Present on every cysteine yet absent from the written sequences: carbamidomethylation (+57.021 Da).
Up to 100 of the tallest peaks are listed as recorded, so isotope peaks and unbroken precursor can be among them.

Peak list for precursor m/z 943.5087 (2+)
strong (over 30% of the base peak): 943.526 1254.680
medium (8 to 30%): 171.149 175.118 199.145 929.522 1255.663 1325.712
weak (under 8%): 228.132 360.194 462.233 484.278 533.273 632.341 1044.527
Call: VVFSGAAPLDGALASAVANR, 90%
Modified residues: none | Precursor error: -1.5 ppm | Share of listed intensity explained: 58% | Backbone bonds with an ion: 7 of 19 | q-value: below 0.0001 | Measured neutral mass: 1885.003 Da | Order not fixed by the main ion series: F3-A6, P8-L9, G11-V17, A18-N19
Fragment assignments:
ion	m/z
a2	171.15
y1	175.12
b2	199.15
y3	360.19
b7	632.34
y10	929.52
y11	1044.53
y13	1254.68
y14	1325.71

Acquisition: Sample origin: Microbacterium sp. Cleavage enzyme: trypsin. The instrument in this experiment was Q Exactive HF.